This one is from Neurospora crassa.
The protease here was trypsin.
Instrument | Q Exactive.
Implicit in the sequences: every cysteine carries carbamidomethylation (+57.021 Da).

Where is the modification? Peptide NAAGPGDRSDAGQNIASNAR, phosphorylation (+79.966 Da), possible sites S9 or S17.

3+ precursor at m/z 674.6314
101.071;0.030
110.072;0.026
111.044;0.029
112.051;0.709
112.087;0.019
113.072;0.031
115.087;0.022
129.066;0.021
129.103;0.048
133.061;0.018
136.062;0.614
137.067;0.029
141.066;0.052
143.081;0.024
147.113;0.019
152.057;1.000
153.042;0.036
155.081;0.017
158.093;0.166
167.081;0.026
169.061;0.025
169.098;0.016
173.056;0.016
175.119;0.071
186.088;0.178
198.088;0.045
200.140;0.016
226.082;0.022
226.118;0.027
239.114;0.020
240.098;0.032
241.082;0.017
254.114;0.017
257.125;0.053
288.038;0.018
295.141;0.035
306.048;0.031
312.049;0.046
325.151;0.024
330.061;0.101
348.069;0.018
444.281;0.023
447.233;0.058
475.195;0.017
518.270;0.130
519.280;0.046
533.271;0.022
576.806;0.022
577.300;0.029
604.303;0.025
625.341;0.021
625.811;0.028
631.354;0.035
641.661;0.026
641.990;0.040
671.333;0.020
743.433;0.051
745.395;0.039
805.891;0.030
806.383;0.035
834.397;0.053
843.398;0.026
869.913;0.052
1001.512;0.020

S9 is the site: NAAGPGDRS(ph)DAGQNIASNAR. The modification must be on S9, not on S17, to fit y4 at 447.233, y5 at 518.270 and y7 at 745.395.

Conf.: 0.99
Ions assigned:
Imm-Q	101.07
Imm-R-NH3	112.09
a2	158.09
b2-NH3	169.06
y1	175.12
b2	186.09
internal AGP	226.12
b3-H2O	239.11
b3-NH3	240.10
b3	257.13
y4	447.23
y5	518.27
y6	631.35
y13-H3PO4++	671.33
y7	745.40
y16-H3PO4++	805.89
y17-H3PO4++	834.40
y18-H3PO4++	869.91
y10	1001.51